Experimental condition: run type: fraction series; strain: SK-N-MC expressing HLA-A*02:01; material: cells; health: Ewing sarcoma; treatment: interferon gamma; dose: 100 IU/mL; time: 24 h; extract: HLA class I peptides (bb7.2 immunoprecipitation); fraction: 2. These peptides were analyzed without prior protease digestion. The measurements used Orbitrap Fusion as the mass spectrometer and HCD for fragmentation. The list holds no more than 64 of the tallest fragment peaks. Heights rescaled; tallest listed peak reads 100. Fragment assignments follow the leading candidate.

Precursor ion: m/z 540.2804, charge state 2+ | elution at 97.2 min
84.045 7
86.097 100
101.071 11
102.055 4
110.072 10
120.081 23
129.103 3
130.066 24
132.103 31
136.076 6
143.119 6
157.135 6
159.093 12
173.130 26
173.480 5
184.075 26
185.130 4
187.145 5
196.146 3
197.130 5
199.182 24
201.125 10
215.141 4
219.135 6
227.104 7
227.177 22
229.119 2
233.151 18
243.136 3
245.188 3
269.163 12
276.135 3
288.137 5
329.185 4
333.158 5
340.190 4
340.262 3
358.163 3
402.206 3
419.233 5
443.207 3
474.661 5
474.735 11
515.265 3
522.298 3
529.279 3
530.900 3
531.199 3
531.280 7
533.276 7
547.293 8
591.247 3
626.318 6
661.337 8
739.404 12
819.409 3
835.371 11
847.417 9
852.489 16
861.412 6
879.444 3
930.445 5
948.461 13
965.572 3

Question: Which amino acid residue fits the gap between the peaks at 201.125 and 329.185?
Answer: The difference is 128.060, which corresponds to glutamine (Q), residue mass 128.059.

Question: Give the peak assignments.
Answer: 84.045 [Imm-Q-NH3] | 86.097 [Imm-L/I] | 101.071 [Imm-Q] | 120.081 [Imm-F] | 132.103 [y1] | 159.093 [Imm-W] | 173.130 [a2] | 201.125 [b2] | 215.141 [y2-H2O] | 233.151 [y2] | 276.135 [int FQ] | 288.137 [int WT] | 329.185 [b3] | 333.158 [int QGF] | 419.233 [y3] | 515.265 [b5-H2O] | 529.279 [y4-H2O] | 531.280 [prec-H2O++] | 533.276 [b5] | 547.293 [y4] | 661.337 [b6] | 847.417 [b7] | 879.444 [y7] | 948.461 [b8]

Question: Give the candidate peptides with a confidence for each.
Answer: TVQGFQWTL
How sure: confident
Another precursor seems to contribute: ILIIDEIHL [z=2] - 227.177 [b2] | 269.163 [y2] | 340.262 [b3] | 626.318 [y5] | 739.404 [y6] | 852.489 [y7] | 965.572 [y8]